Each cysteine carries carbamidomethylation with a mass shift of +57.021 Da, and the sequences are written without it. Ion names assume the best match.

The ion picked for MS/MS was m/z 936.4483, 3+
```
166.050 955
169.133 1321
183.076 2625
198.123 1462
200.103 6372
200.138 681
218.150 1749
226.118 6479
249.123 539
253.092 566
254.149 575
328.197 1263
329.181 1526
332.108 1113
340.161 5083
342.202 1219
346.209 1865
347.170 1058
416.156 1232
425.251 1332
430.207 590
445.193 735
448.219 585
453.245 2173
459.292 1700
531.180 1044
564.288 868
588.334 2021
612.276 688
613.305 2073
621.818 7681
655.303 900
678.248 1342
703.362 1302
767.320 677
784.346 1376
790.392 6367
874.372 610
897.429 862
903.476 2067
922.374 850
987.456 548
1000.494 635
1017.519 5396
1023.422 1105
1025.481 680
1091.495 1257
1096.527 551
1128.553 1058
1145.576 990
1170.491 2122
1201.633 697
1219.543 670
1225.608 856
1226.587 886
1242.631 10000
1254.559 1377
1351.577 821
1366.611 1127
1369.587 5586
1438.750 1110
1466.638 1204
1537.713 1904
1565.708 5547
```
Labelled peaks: y2 218.15; y3 346.21; y4 459.29; y5 588.33; y6 703.36; y7 790.39; y8 903.48; y9 1017.52; y10 1145.58; y11 1242.63; y11²⁺ 621.82; y13 1438.75; b2 200.10; b3 347.17; b4 448.22; b9 1091.50; b10 1254.56; b11 1369.59; b12 1466.64; b13 1565.71; y2-H2O 200.14; y3-H2O 328.20; y3-NH3 329.18; y9-NH3 1000.49; y10-NH3 1128.55; y10-H2O²⁺ 564.29; y11-NH3 1225.61; y11-NH3²⁺ 613.31; b2-NH3 183.08; b4-H2O 430.21; b11-H2O 1351.58; a13 1537.71; internal PQ-CO 198.12; internal PQ 226.12; internal FT 249.12; internal DH 253.09; internal SDE 332.11; internal PQN 340.16; internal DHY 416.16; internal ISDE 445.19; internal PQNI 453.25; internal DHYD 531.18; internal PQNISD 655.30
Peptide: AQFTMLFDHYDPVPQNISDEIQAK [confident, 99%]
PTMs: none
Calculated monoisotopic mass: 2806.3272 Da
Precursor error: -1.5 ppm
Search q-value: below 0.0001
Protein's organism: Ruegeria pomeroyi
Measured neutral mass: 2806.323 Da
Stretches of unproven order: A1-Q2, M5-H9, A23-K24

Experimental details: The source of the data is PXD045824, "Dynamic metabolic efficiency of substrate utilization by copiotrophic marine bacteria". Species listed for the study: Alteromonas macleodii and Ruegeria pomeroyi DSS-3. Recorded for this sample: strain: DSS-3; material: cells; medium: acetate. The digesting enzyme was trypsin. Data acquired on Orbitrap Fusion.